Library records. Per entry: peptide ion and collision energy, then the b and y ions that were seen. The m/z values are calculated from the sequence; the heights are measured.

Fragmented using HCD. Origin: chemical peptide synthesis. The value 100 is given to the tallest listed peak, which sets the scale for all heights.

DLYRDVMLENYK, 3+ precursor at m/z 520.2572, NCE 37
add_peak(147.113, 33) <y1>
add_peak(229.118, 15) <b2>
add_peak(274.645, 1) <b4^2+>
add_peak(310.176, 50) <y2>
add_peak(332.158, 3) <b5^2+>
add_peak(333.676, 2) <y5^2+>
add_peak(424.219, 38) <y3>
add_peak(548.283, 14) <b4>
add_peak(553.262, 42) <y4>
add_peak(584.295, 4) <y9^2+>
add_peak(663.310, 100) <b5>
add_peak(665.827, 35) <y10^2+>
add_peak(666.346, 85) <y5>
add_peak(762.378, 49) <b6>
add_peak(797.386, 18) <y6>
add_peak(893.419, 20) <b7>
add_peak(1006.503, 1) <b8>
add_peak(1011.482, 2) <y8>

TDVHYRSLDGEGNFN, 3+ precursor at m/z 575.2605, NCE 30
add_peak(133.061, 49) <y1>
add_peak(217.082, 4) <b2>
add_peak(280.129, 9) <y2>
add_peak(316.150, 2) <b3>
add_peak(386.690, 2) <b6^2+>
add_peak(453.209, 7) <b4>
add_peak(486.749, 3) <b8^2+>
add_peak(544.262, 11) <b9^2+>
add_peak(572.773, 10) <b10^2+>
add_peak(616.273, 3) <b5>
add_peak(637.294, 36) <b11^2+>
add_peak(665.805, 40) <b12^2+>
add_peak(722.826, 100) <b13^2+>
add_peak(772.374, 3) <b6>
add_peak(796.360, 14) <b14^2+>
add_peak(972.490, 3) <b8>
add_peak(1087.517, 5) <b9>
add_peak(1273.581, 2) <b11>
add_peak(1330.602, 4) <b12>
add_peak(1444.645, 5) <b13>

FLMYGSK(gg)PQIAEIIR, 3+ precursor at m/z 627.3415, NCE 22
add_peak(175.119, 5) <y1>
add_peak(261.160, 49) <b2>
add_peak(288.203, 2) <y2>
add_peak(357.729, 2) <y6^2+>
add_peak(392.200, 14) <b3>
add_peak(401.287, 4) <y3>
add_peak(470.285, 23) <y8^2+>
add_peak(530.330, 10) <y4>
add_peak(555.264, 5) <b4>
add_peak(583.787, 2) <b9^2+>
add_peak(591.354, 7) <y9^2+>
add_peak(601.367, 23) <y5>
add_peak(634.870, 6) <y10^2+>
add_peak(640.329, 6) <b10^2+>
add_peak(663.380, 32) <y11^2+>
add_peak(714.451, 7) <y6>
add_peak(744.912, 56) <y12^2+>
add_peak(810.432, 100) <y13^2+>
add_peak(866.974, 9) <y14^2+>
add_peak(939.562, 23) <y8>
add_peak(941.455, 7) <b7>

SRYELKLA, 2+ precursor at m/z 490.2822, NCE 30
add_peak(203.139, 41) <y2>
add_peak(244.140, 4) <b2>
add_peak(331.234, 5) <y3>
add_peak(389.216, 9) <b6^2+>
add_peak(407.204, 1) <b3>
add_peak(444.318, 4) <y4>
add_peak(445.758, 100) <b7^2+>
add_peak(536.246, 29) <b4>
add_peak(649.330, 68) <b5>
add_peak(736.424, 1) <y6>
add_peak(777.425, 86) <b6>

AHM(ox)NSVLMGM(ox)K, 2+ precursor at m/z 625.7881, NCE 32
add_peak(147.113, 34) <y1>
add_peak(209.103, 100) <b2>
add_peak(294.148, 4) <y2>
add_peak(351.170, 18) <y3>
add_peak(356.139, 10) <b3>
add_peak(482.210, 16) <y4>
add_peak(590.270, 24) <y10^2+>
add_peak(595.294, 11) <y5>
add_peak(656.282, 4) <b6>
add_peak(769.366, 6) <b7>
add_peak(781.395, 6) <y7>
add_peak(895.438, 13) <y8>
add_peak(957.428, 4) <b9>
add_peak(1042.473, 21) <y9>

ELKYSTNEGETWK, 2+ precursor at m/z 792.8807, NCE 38
add_peak(147.113, 95) <y1>
add_peak(243.134, 12) <b2>
add_peak(333.192, 100) <y2>
add_peak(434.240, 93) <y3>
add_peak(534.292, 39) <b4>
add_peak(563.282, 21) <y4>
add_peak(620.304, 75) <y5>
add_peak(621.324, 16) <b5>
add_peak(671.817, 12) <y11^2+>
add_peak(749.346, 29) <y6>
add_peak(863.389, 13) <y7>
add_peak(964.437, 28) <y8>
add_peak(1051.469, 92) <y9>
add_peak(1214.532, 69) <y10>
add_peak(1342.627, 16) <y11>

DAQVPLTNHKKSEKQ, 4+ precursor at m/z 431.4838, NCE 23
add_peak(147.076, 5) <y1>
add_peak(187.071, 18) <b2>
add_peak(315.130, 10) <b3>
add_peak(374.222, 1) <y6^2+>
add_peak(414.198, 4) <b4>
add_peak(437.246, 100) <y11^3+>
add_peak(442.751, 1) <y7^2+>
add_peak(470.268, 41) <y12^3+>
add_peak(491.246, 1) <y4>
add_peak(499.773, 2) <y8^2+>
add_peak(511.251, 2) <b5>
add_peak(512.955, 10) <y13^3+>
add_peak(536.634, 1) <y14^3+>
add_peak(550.296, 15) <y9^2+>
add_peak(606.838, 9) <y10^2+>
add_peak(619.341, 1) <y5>
add_peak(655.365, 59) <y11^2+>
add_peak(704.899, 1) <y12^2+>

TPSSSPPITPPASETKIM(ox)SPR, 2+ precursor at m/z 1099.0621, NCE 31
add_peak(199.108, 1) <b2>
add_peak(272.172, 1) <y2>
add_peak(359.204, 1) <y3>
add_peak(460.204, 9) <b5>
add_peak(557.257, 2) <b6>
add_peak(619.323, 2) <y5>
add_peak(665.345, 7) <y12^2+>
add_peak(715.869, 2) <y13^2+>
add_peak(767.393, 7) <b8>
add_peak(848.466, 2) <y7>
add_peak(868.441, 19) <b9>
add_peak(869.464, 100) <y16^2+>
add_peak(912.980, 4) <y17^2+>
add_peak(1048.538, 1) <y20^2+>
add_peak(1064.541, 2) <y9>
add_peak(1232.630, 3) <y11>
add_peak(1329.683, 40) <y12>
add_peak(1430.731, 7) <y13>
add_peak(1640.868, 3) <y15>
add_peak(1737.920, 4) <y16>